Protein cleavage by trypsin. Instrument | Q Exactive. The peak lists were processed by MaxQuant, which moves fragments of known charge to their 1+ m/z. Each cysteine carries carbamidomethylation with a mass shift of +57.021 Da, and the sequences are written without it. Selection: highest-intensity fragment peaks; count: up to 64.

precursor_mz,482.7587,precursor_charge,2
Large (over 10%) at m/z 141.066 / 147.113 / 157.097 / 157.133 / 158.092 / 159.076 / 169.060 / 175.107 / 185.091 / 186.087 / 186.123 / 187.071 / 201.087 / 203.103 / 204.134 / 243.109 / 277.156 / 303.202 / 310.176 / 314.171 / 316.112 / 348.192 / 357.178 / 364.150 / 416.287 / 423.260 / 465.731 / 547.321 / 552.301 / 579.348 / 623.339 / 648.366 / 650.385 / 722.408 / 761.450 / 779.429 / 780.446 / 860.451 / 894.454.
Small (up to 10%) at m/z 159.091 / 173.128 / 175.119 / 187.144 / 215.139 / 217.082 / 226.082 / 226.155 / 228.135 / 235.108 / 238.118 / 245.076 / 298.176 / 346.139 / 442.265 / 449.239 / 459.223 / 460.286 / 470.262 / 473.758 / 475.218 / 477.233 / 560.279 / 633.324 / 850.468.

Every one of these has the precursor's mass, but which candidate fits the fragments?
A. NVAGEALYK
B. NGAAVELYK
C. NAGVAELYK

The peptide is NAGVAELYK (C).

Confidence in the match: almost certain
Ions assigned:
147.11 → y1
158.09 → a2
169.06 → b2-NH3
186.09 → b2
226.08 → b3-NH3
228.14 → internal AGV
243.11 → b3
310.18 → y2
314.17 → internal AEL
357.18 → internal GVAE
423.26 → y3
477.23 → internal AELY
552.30 → y4
623.34 → y5
722.41 → y6
779.43 → y7
850.47 → y8